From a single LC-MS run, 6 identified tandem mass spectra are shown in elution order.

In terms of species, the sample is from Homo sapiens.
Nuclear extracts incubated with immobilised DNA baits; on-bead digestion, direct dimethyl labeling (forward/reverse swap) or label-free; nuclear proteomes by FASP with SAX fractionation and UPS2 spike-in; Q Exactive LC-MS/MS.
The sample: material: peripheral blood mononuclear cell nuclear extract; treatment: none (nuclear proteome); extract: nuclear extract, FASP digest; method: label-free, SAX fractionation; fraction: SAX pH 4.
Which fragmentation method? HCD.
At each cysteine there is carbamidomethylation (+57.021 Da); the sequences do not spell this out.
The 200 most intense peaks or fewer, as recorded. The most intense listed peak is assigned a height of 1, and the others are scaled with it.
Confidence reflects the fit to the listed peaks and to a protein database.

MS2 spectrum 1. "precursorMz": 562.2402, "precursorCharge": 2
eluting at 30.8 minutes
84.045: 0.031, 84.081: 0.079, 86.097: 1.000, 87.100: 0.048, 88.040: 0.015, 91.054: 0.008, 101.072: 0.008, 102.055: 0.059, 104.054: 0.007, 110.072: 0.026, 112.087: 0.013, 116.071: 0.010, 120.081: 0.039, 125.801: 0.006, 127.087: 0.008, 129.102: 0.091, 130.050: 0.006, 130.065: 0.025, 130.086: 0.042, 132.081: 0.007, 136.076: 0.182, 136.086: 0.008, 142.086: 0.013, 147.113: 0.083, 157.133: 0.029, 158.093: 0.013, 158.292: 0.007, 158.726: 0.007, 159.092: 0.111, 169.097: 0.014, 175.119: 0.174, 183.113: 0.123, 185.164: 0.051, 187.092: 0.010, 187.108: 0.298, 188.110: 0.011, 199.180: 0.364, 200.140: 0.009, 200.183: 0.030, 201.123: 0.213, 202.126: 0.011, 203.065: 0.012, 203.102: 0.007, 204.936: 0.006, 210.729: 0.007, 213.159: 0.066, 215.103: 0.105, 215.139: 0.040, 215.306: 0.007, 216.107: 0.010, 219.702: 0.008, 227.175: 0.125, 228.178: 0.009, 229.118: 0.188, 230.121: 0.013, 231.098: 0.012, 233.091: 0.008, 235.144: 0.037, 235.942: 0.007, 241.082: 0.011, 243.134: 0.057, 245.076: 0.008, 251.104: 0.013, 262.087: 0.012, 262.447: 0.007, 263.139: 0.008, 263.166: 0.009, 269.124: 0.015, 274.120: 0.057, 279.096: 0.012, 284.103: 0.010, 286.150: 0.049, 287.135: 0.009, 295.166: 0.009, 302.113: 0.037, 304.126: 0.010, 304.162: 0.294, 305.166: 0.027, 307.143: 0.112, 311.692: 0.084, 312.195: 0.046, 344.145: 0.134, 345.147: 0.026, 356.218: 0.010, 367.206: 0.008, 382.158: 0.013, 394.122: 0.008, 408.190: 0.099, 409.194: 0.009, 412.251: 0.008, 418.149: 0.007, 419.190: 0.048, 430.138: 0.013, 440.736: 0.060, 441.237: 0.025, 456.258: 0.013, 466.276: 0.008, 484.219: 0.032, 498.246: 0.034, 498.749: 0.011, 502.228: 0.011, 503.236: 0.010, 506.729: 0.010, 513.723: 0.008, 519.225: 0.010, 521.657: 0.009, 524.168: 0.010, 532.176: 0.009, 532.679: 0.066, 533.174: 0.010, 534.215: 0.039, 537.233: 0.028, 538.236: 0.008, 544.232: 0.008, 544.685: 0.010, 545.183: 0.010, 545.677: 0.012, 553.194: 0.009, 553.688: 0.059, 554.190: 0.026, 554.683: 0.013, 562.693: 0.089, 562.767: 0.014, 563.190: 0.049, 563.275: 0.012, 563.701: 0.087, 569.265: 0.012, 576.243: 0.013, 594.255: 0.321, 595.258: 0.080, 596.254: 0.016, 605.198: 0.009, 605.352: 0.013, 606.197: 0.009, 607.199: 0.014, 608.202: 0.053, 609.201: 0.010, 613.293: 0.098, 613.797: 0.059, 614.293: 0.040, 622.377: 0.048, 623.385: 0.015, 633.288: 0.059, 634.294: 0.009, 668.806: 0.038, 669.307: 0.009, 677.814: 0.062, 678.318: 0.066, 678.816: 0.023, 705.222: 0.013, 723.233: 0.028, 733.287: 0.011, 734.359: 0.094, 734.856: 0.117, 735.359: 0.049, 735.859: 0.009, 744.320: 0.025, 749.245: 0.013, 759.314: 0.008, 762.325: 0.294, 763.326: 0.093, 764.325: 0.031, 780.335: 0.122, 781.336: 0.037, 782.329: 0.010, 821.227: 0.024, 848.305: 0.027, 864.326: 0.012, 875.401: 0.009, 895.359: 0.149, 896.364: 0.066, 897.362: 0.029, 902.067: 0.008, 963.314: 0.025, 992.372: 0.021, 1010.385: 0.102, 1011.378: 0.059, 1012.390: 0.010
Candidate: LDDWGETCK
Conf.: very high
Molecular formula: C47H70N12O18S
Calculated monoisotopic mass: 1122.4652 Da
Explained intensity: 46%
Cleavages seen: 8 of 8
From protein: Mesencephalic astrocyte-derived neurotrophic factor (MANF, P55145)
Residues: 144-152
Neutral mass: 1122.466 Da
Assignments: imm(E-H2O) 84.045, imm(K-NH3) 84.081, imm(L/I) 86.097, imm(L/I) isotope 87.100, imm(D) 88.040, imm(E) 102.055, y1-H2O 129.102, y1-NH3 130.086, y1 147.113, imm(W) 159.092, a2 201.123, a2 isotope 202.126, int(ET-CO) 203.102, b2 229.118, b2 isotope 230.121, int(ET) 231.098, int(TC) 262.087, y4^2+ 269.124, int(DW-CO) 274.120, int(DW) 302.113, y2 307.143, b3 344.145, b3 isotope 345.147, y6-NH3^2+ 382.158, y3 408.190, y3 isotope 409.194, y4-H2O 519.225, y4 537.233, y4 isotope 538.236, y5-H2O 576.243, y5 594.255, y5 isotope 595.258, y6-H2O 762.325, y6-H2O isotope 763.326, y6-H2O 2nd isotope 764.325, y6 780.335, y6 isotope 781.336, y7 895.359, y7 isotope 896.364, y7 2nd isotope 897.362, y8-H2O 992.372, y8 1010.385

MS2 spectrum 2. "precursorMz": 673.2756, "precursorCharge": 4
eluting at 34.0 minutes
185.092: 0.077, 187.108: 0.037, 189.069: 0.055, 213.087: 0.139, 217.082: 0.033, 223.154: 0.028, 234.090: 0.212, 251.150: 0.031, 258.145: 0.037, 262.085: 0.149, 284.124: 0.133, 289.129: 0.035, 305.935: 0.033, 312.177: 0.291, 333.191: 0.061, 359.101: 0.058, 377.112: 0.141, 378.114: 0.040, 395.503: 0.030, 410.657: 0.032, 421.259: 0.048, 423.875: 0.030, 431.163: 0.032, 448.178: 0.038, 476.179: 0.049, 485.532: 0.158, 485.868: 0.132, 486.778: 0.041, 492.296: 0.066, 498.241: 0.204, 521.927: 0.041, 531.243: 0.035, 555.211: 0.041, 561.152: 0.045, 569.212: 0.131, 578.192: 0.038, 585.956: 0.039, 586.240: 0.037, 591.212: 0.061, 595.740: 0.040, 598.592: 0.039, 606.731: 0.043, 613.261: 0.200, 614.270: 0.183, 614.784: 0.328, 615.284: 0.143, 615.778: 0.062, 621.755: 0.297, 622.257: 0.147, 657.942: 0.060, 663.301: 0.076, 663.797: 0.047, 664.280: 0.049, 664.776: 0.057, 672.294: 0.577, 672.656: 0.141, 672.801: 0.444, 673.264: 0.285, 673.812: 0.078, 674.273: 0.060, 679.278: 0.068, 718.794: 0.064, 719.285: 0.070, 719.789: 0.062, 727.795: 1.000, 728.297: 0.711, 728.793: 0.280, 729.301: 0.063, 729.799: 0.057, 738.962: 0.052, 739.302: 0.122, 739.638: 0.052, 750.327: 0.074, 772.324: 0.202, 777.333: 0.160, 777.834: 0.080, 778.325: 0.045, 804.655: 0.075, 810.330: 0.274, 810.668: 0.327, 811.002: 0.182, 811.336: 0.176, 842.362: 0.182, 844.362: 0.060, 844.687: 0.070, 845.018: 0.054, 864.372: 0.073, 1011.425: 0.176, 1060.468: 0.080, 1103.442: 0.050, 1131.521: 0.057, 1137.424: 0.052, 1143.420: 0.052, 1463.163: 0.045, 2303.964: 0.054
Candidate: CTDVDECKEVPDACFNHN[+0.9840]GEHR
Conf.: very high
Molecular formula: C107H160N34O42S3
Calculated monoisotopic mass: 2689.0591 Da
Explained intensity: 60%
Cleavages seen: 15 of 21
From protein: Thrombospondin-1 (THBS1, P07996)
Residues: 586-607
Neutral mass: 2689.073 Da
Assignments: int(PD-CO) 185.092, int(PD) 213.087, int(TD) 217.082, a2 234.090, int(KE) 258.145, b2 262.085, int(PDA) 284.124, y2 312.177, b3-H2O 359.101, b3 377.112, b3 isotope 378.114, b4 476.179, y12^3+ 485.532, y12^3+ isotope 485.868, y4 498.241, b9^2+ 569.212, y9^2+ 586.240, b5 591.212, y5 613.261, y10^2+ 621.755, y10^2+ isotope 622.257, y11^2+ 679.278, y12-H2O^2+ 718.794, y12-NH3^2+ 719.285, y12-NH3^2+ isotope 719.789, y12^2+ 727.795, y12^2+ isotope 728.297, y12^2+ 2nd isotope 728.793, y12^2+ 3rd isotope 729.301, y18^3+ 738.962, y18^3+ isotope 739.302, y18^3+ 2nd isotope 739.638, y6 750.327, y13^2+ 777.333, y13^2+ isotope 777.834, y20^3+ 810.330, y20^3+ isotope 810.668, y20^3+ 2nd isotope 811.002, y20^3+ 3rd isotope 811.336, y7 864.372, y8 1011.425, b9 1137.424

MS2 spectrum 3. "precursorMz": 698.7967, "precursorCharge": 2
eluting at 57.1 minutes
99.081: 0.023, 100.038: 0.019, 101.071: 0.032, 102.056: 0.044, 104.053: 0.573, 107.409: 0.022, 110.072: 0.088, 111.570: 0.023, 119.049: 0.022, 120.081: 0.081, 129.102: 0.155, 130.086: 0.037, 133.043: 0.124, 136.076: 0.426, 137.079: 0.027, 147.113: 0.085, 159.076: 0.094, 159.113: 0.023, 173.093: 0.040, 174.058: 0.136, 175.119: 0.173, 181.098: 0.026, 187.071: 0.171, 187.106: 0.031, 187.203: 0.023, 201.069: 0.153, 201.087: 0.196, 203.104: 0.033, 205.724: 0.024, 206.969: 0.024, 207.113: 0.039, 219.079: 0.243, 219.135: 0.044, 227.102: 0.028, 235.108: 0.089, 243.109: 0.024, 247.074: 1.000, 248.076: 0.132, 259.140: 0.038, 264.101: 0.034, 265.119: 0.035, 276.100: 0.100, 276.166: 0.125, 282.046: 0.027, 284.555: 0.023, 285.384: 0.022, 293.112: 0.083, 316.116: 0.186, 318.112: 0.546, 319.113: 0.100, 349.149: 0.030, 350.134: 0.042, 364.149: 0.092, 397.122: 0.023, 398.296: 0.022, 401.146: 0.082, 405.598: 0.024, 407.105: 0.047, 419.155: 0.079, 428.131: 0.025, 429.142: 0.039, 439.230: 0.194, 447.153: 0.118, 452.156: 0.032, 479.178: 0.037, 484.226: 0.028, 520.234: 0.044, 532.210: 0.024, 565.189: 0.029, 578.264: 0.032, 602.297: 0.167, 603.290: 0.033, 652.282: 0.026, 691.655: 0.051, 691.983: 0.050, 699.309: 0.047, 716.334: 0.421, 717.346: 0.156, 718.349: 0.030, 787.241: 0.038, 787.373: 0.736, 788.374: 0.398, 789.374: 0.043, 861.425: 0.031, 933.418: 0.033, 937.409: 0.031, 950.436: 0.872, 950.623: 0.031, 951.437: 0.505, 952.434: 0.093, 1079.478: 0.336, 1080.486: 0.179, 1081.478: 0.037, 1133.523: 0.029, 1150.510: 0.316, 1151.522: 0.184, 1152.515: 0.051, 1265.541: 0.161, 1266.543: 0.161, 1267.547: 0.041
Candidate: MDAEYANYYTR
Conf.: very high
Molecular formula: C61H85N15O21S
Calculated monoisotopic mass: 1395.5765 Da
Explained intensity: 78%
Cleavages seen: 10 of 10
From protein: Splicing factor 3B subunit 1 (SF3B1, O75533)
Residues: 757-767
Neutral mass: 1395.579 Da
Assignments: imm(E) 102.056, imm(M) 104.053, imm(Y) 136.076, imm(Y) isotope 137.079, int(DA-CO) 159.076, int(AE-CO) 173.093, y1 175.119, int(DA) 187.071, int(AE) 201.087, int(YA-CO) 207.113, a2 219.079, int(YA) 235.108, b2 247.074, b2 isotope 248.076, y2-NH3 259.140, int(YT) 265.119, y2 276.166, int(EY) 293.112, int(DAE) 316.116, b3 318.112, b3 isotope 319.113, int(YAN) 349.149, int(AEY) 364.149, b4-H2O 429.142, y3 439.230, b4 447.153, int(DAEY) 479.178, y4 602.297, y5 716.334, y6 787.373, y6 isotope 788.374, y6 2nd isotope 789.374, y7 950.436, y7 isotope 951.437, y7 2nd isotope 952.434, y8 1079.478, y8 isotope 1080.486, y9 1150.510, y9 isotope 1151.522, y9 2nd isotope 1152.515, y10 1265.541, y10 isotope 1266.543, y10 2nd isotope 1267.547

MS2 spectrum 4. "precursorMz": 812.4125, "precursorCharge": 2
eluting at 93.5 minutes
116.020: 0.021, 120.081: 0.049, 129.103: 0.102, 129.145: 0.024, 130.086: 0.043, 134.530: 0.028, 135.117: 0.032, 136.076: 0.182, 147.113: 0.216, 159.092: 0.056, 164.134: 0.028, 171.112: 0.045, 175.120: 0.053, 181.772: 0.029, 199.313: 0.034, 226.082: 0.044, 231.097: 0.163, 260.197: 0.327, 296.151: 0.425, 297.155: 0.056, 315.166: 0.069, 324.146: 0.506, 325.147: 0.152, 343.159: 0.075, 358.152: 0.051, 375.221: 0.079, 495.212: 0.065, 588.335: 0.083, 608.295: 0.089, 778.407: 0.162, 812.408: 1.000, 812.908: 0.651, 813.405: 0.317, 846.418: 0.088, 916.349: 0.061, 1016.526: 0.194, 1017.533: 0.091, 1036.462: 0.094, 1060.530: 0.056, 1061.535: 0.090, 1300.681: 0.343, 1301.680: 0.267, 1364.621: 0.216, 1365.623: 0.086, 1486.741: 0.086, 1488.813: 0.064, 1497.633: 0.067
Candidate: HWGNIAVEENVDLK
Conf.: very high
Molecular formula: C72H110N20O23
Calculated monoisotopic mass: 1622.8053 Da
Explained intensity: 83%
Cleavages seen: 9 of 13
From protein: Dolichyl-diphosphooligosaccharide--protein glycosyltransferase subunit 1 (RPN1, P04843)
Residues: 238-251
Neutral mass: 1622.810 Da
Assignments: y1-H2O 129.103, y1-NH3 130.086, y1 147.113, imm(W) 159.092, int(AV) 171.112, y2 260.197, a2 296.151, a2 isotope 297.155, b2 324.146, b2 isotope 325.147, int(ENV) 343.159, int(WGN) 358.152, y3 375.221, b4 495.212, y5 588.335, b5 608.295, b7 778.407, prec^2+ 812.408, prec^2+ isotope 812.908, prec^2+ 2nd isotope 813.405, y7 846.418, y9 1016.526, y9 isotope 1017.533, y12 1300.681, y12 isotope 1301.680, b12 1364.621, b12 isotope 1365.623, y13 1486.741

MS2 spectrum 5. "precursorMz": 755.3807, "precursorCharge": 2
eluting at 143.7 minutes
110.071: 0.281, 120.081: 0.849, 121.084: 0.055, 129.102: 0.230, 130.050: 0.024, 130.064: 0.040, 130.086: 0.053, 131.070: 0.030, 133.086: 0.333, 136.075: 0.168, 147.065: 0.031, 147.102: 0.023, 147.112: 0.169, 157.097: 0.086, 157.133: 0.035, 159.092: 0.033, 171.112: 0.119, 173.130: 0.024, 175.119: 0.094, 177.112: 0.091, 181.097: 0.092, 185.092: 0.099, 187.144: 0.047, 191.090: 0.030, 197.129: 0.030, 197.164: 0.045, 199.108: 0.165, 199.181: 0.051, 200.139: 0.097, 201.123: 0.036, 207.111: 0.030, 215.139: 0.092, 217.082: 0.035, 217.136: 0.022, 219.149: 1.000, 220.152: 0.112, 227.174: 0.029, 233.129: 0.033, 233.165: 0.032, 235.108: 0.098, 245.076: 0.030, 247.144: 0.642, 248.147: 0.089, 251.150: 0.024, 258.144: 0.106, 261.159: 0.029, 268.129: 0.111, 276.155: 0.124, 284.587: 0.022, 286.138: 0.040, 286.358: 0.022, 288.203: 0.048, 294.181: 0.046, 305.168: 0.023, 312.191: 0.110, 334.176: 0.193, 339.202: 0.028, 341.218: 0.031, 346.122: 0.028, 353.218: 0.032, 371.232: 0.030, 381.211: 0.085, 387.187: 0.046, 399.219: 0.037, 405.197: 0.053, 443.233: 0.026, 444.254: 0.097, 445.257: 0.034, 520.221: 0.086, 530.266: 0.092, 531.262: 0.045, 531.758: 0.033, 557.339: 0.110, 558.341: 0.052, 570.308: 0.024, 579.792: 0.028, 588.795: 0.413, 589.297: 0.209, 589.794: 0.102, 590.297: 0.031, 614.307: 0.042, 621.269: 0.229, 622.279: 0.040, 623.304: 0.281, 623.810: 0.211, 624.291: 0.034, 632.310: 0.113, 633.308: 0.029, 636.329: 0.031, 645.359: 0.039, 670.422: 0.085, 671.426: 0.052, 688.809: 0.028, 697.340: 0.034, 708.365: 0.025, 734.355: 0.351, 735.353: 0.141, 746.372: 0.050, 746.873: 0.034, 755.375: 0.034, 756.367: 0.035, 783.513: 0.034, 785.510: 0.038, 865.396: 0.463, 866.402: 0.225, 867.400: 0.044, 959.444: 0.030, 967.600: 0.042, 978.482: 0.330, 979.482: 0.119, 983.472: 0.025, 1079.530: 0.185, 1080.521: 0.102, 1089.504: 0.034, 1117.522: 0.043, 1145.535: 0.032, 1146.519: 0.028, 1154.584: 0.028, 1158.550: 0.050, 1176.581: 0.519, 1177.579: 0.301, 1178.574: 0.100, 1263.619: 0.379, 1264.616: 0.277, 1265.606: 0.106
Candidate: VFSPTLMLTDEEK
Conf.: very high
Molecular formula: C67H108N14O23S
Calculated monoisotopic mass: 1508.7432 Da
Explained intensity: 75%
Cleavages seen: 11 of 12
From protein: Ubiquitin carboxyl-terminal hydrolase 8 (USP8, P40818)
Residues: 450-462
Neutral mass: 1508.747 Da
Assignments: imm(F) 120.081, imm(F) isotope 121.084, y1-H2O 129.102, y1-NH3 130.086, y1 147.112, int(SP-CO) 157.097, int(PT-CO) 171.112, int(PT-H2O) 181.097, int(SP) 185.092, int(TL-CO) 187.144, int(TL-H2O) 197.129, int(PT) 199.108, int(FS-CO) 207.111, int(TL) 215.139, int(TD) 217.082, a2 219.149, a2 isotope 220.152, int(FS) 235.108, int(DE) 245.076, b2 247.144, b2 isotope 248.147, y2-H2O 258.144, int(SPT-H2O) 268.129, y2 276.155, int(SPT) 286.138, int(PTL-H2O) 294.181, int(PTL) 312.191, b3 334.176, int(TDE) 346.122, y3-H2O 387.187, y3 405.197, int(PTLM) 443.233, y4 520.221, y9-H2O^2+ 531.262, y10-H2O^2+ 579.792, y10^2+ 588.795, y10^2+ isotope 589.297, y10^2+ 2nd isotope 589.794, y10^2+ 3rd isotope 590.297, y5 621.269, y11-H2O^2+ 623.304, y11-H2O^2+ isotope 623.810, y11^2+ 632.310, b6 645.359, y6 734.355, y6 isotope 735.353, prec-H2O^2+ 746.372, prec-H2O^2+ isotope 746.873, prec^2+ 755.375, y7 865.396, y7 isotope 866.402, y7 2nd isotope 867.400, y8 978.482, y8 isotope 979.482, y9 1079.530, y10 1176.581, y10 isotope 1177.579, y10 2nd isotope 1178.574, y11 1263.619, y11 isotope 1264.616

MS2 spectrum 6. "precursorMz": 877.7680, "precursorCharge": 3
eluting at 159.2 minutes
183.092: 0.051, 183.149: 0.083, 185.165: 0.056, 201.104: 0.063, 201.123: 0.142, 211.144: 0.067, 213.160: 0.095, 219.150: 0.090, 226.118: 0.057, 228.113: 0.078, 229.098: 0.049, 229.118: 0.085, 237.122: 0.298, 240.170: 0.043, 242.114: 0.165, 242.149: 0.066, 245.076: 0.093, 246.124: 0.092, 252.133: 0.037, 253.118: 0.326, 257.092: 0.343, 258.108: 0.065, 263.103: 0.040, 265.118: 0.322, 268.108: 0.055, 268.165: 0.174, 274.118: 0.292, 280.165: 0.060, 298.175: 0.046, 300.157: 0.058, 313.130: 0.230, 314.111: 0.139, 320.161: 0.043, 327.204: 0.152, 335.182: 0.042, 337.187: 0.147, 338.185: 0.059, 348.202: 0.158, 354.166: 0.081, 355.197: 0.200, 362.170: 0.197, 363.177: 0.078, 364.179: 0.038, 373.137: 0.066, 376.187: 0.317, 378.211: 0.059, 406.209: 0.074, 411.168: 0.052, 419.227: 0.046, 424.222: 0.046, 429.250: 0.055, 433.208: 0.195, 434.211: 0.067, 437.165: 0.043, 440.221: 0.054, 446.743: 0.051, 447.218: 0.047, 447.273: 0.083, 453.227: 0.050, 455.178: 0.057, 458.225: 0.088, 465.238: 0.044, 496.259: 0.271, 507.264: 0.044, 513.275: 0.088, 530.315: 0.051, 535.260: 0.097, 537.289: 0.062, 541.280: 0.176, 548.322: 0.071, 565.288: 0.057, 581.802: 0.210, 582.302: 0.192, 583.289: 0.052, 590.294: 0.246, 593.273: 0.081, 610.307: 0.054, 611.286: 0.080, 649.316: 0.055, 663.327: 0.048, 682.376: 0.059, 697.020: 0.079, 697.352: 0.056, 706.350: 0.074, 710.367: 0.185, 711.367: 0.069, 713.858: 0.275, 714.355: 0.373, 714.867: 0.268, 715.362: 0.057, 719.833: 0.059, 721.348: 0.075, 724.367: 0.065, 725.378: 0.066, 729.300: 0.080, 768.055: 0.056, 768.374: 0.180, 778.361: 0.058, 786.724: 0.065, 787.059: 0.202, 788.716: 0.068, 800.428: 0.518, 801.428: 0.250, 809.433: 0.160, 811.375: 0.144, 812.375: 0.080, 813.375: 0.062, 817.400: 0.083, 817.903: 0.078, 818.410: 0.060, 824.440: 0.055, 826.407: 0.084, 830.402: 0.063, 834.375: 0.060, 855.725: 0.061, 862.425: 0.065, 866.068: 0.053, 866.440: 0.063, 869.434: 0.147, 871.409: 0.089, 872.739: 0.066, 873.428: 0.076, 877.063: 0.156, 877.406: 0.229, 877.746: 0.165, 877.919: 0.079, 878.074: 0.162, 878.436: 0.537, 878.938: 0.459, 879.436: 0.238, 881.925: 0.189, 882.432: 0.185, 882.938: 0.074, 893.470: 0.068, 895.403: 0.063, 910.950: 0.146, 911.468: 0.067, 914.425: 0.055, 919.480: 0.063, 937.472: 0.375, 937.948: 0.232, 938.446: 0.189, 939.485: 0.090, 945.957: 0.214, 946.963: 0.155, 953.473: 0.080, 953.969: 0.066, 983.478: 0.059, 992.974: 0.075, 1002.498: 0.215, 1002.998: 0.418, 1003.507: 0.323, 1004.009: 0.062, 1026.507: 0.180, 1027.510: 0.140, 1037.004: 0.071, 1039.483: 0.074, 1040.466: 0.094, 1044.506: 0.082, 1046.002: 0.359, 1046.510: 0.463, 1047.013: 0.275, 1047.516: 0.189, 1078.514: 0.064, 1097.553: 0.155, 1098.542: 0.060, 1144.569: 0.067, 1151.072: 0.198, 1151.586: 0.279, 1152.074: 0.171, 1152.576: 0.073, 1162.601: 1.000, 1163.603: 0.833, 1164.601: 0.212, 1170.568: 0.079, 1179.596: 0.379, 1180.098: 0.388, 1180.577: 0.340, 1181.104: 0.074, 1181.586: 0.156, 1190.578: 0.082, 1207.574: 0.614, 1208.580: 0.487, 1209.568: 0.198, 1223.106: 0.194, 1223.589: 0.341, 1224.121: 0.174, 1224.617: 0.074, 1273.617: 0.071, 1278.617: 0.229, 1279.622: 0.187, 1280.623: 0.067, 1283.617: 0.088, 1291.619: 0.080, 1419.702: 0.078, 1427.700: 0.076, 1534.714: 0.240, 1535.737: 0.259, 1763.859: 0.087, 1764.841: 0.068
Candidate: WSGPLSLQEVDEQPQHPLHVTYA
Conf.: very high
Molecular formula: C119H175N31O37
Calculated monoisotopic mass: 2630.2765 Da
Explained intensity: 41%
Cleavages seen: 17 of 22
From protein: Phosphatidylethanolamine-binding protein 1 (PEBP1, P30086)
Residues: 8-30
Neutral mass: 2630.282 Da
Assignments: int(SGP) 242.114, a2 246.124, y2 253.118, int(GPL) 268.165, b2 274.118, int(PLS-H2O) 280.165, int(PLS) 298.175, b3-H2O 313.130, int(HPL) 348.202, y3 354.166, int(SGPL) 355.197, int(PQH) 363.177, int(PQH) isotope 364.179, int(DEQ) 373.137, int(PLHV) 447.273, y4 453.227, int(SLQE) 458.225, b5 541.280, int(PLHVT) 548.322, y10^2+ 581.802, y10^2+ isotope 582.302, y5 590.294, b6-H2O 610.307, y12^2+ 710.367, y21^3+ 786.724, y7 800.428, y7 isotope 801.428, y14^2+ 817.400, y14^2+ isotope 817.903, y14^2+ 2nd isotope 818.410, y15^2+ 881.925, y15^2+ isotope 882.432, y15^2+ 2nd isotope 882.938, y8-H2O 919.480, y8 937.472, y16^2+ 945.957, y17^2+ 1002.498, y17^2+ isotope 1002.998, y17^2+ 2nd isotope 1003.507, y17^2+ 3rd isotope 1004.009, y18-H2O^2+ 1037.004, y18^2+ 1046.002, y18^2+ isotope 1046.510, y18^2+ 2nd isotope 1047.013, y18^2+ 3rd isotope 1047.516, b10 1097.553, y10-H2O 1144.569, y20^2+ 1151.072, y10 1162.601, y10 isotope 1163.603, y10 2nd isotope 1164.601, y21-H2O^2+ 1170.568, y21^2+ 1179.596, y21^2+ isotope 1180.098, y22^2+ 1223.106, y11-NH3 1273.617, y12 1419.702, y13 1534.714